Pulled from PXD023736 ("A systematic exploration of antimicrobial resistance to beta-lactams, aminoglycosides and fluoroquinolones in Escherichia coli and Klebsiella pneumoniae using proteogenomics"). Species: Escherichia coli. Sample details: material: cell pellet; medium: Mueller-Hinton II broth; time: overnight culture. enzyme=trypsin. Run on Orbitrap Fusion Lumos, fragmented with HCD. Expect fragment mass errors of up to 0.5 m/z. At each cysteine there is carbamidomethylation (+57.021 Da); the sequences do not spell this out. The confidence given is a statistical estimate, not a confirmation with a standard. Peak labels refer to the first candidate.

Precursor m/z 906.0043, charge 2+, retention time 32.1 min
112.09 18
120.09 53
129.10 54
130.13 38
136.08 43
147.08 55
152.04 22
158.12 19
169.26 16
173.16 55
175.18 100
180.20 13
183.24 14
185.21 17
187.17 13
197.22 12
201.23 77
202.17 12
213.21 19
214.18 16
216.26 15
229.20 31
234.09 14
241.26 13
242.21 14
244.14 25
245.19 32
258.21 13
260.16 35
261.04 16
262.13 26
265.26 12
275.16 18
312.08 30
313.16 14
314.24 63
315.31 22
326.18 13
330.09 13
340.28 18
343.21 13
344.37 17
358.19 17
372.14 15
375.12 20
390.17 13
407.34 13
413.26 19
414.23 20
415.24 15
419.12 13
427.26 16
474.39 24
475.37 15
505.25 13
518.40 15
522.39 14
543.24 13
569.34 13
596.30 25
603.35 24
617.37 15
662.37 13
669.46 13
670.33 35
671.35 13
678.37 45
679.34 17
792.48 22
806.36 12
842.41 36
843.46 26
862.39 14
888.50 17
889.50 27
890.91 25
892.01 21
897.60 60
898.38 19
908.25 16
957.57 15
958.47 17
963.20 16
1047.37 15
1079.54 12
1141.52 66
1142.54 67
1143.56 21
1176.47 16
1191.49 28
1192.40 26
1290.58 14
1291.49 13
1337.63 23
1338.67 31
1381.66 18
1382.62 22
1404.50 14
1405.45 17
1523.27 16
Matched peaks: 175.18 y1; 262.13 y2; 474.39 y4; 603.35 y5; 957.57 y9; 1141.52 y11; 201.23 b2; 314.24 b3; 413.26 b4; 670.33 b6; 1079.54 b11; 1337.63 b13; 158.12 y1-NH3; 244.14 y2-H2O; 343.21 y3-H2O; 1381.66 y13-NH3; 183.24 b2-H2O; 173.16 a2; 671.35 b6 13C
Candidates, best first:
1. SILVTRPSPAGEELVSR [99%]
Theoretical neutral mass: 1809.9949 Da | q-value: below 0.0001 | From protein: Uroporphyrinogen-III synthase (hemD, P09126) | Protein positions: 2-18 | Taxon: Escherichia coli | Neutral mass: 1809.994 Da